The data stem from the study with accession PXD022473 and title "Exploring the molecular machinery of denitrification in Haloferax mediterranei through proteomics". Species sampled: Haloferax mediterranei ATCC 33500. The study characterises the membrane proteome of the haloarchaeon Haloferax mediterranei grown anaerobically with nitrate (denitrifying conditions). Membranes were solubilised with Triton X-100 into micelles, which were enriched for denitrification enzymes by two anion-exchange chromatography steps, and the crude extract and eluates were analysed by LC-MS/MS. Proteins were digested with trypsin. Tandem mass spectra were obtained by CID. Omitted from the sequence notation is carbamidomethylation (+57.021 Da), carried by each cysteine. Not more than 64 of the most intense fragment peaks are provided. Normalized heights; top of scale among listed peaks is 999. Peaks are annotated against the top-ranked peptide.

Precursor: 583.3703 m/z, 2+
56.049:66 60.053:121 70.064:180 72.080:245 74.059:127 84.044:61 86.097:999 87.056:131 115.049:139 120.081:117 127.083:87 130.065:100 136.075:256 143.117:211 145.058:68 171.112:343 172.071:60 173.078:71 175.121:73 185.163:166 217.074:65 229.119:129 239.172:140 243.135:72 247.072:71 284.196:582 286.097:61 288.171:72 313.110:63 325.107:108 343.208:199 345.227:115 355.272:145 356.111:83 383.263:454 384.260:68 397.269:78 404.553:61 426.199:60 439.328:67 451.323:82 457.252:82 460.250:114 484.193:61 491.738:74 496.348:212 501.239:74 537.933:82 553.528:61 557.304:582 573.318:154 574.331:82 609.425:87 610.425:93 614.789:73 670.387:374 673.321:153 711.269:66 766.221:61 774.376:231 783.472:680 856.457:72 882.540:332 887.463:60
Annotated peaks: y1 +R (175.121), y3 +AV (345.227), y4 +D (460.250), y5 +P (557.304), y6 +I (670.387), y7 +I (783.472), y8 +V (882.540), b2 +GL (171.112), b3 +L (284.196), b4 +V (383.263), b5 +I (496.348), b6 +I (609.425), a2 (143.117), a4 (355.272), internal-LLVI (439.328), P immonium (70.064), V immonium (72.080), L/I immonium (86.097)
Best match: GLLVIIPDAVR - 99%
Chemical formula: C54H96N14O14
Calculated monoisotopic mass: 1164.7230 Da
Error: +2.6 ppm
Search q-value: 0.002
Source protein: NADH dehydrogenase (nuoH, I3R387)
Location: 70-80
Measured neutral mass: 1164.726 Da
Termini: one end was not made by the enzyme